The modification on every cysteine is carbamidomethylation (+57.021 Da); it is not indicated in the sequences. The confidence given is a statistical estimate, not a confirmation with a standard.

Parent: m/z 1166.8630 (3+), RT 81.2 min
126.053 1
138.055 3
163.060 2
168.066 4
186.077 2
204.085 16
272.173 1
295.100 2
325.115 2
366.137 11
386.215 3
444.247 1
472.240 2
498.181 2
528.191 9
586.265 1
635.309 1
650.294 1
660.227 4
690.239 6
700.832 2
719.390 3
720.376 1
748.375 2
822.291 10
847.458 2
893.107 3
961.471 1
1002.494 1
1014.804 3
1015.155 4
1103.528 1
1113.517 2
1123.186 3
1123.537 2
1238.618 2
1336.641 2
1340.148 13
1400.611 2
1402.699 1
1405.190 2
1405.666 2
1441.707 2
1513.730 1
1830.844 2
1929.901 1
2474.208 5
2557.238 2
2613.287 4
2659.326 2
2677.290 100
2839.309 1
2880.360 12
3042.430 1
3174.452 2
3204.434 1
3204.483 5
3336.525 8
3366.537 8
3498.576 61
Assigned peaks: -
Suggested sequence: no peptide assigned
Neutral mass: 3497.567 Da

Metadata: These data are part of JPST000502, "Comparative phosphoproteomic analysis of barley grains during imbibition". The study asks how after-ripening, which reduces grain dormancy, changes phosphosignaling in barley embryos during water imbibition. Freshly harvested and after-ripened half-grains were imbibed for 0, 1, 3 and 10 h, and the phosphoproteomes of the dissected embryos were compared. Experimental condition: organism: Hordeum vulgare; strain: Golden Promise; material: embryo; extract: phosphopeptide enrichment (HAMMOC, titania). Peptides were generated by digestion with trypsin. Acquisition was done on TripleTOF 5600.